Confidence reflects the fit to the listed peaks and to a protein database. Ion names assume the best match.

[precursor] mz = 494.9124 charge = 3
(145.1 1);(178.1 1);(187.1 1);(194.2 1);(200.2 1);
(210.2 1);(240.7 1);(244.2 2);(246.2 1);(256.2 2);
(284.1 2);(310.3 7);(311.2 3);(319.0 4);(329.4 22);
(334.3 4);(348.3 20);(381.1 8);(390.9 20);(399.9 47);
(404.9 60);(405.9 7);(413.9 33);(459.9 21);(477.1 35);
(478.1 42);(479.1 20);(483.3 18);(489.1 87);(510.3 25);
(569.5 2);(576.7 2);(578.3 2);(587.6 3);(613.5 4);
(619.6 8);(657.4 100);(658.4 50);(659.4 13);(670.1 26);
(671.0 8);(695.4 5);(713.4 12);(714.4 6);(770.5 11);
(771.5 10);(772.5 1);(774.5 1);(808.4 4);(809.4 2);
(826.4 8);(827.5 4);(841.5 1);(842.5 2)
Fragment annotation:
  310.3 y2
  510.3 y4
  657.4 y5
  329.4 y5^2
  770.5 y6
  841.5 y7
  619.6 y10^2
  670.1 y11^2
  145.1 b2
  713.4 b7
  826.4 b8
  413.9 b8^2
  587.6 b11^2
  695.4 b7-H2O
  348.3 b7-H2O^2
  808.4 b8-H2O
  404.9 b8-H2O^2
  578.3 b11-H2O^2
  489.1 parent-H2O^3
  658.4 y5 isotope
  714.4 b7 isotope
  809.4 b8-H2O isotope
  827.5 b8 isotope
Matches:
- SGTSH(+57.02)DAIFSIYK - 40%
- SGTSHD(+57.02)AIFSIYK - 30%
Measured neutral mass: 1481.715 Da

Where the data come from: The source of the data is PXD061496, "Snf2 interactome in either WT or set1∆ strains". The biological source of the sample is Saccharomyces cerevisiae. Conditions of this sample: material: Snf2-GFP affinity purification; extract: GFP nanobody pull-down, in-gel trypsin digest. Digestion protease: trypsin. The instrument in this experiment was Orbitrap Fusion. Expect fragment mass errors of up to 0.5 m/z.